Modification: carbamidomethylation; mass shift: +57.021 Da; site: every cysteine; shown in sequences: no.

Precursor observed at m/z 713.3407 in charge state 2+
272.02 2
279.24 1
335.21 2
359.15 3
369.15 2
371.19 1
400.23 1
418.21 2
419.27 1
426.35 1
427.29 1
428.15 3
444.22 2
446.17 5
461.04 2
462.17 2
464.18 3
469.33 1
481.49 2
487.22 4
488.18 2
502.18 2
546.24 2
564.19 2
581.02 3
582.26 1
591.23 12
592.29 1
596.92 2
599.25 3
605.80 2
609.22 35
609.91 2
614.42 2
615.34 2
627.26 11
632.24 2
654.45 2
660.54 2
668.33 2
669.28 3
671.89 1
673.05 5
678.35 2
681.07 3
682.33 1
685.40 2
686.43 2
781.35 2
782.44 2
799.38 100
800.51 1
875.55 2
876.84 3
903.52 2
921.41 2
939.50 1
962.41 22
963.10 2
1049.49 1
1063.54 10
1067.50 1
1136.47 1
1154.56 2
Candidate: GSAFTYPSQQSPR (99%)
Modified residues: none | Formula: C62H92N18O21 | Error: -1.1 ppm | Share of listed intensity explained: 65% | Bonds covered: 5 of 12
Annotated peaks: 359.15: y3, 446.17: b5-H2O, 464.18: b5, 487.22: y4, 599.25: a6, 609.22: b6-H2O, 627.26: b6, 632.24: y11-H2O++, 799.38: y7, 800.51: y7 iso1, 962.41: y8, 1063.54: y9

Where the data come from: The study's record names Mus musculus and Rattus norvegicus. Sample conditions: material: brain membrane fraction; treatment: affinity purification with anti-NRX1-3; method: Orbitrap Elite, CID top10. Peptides were produced with trypsin as the protease. Fragment tolerance: 0.5 m/z.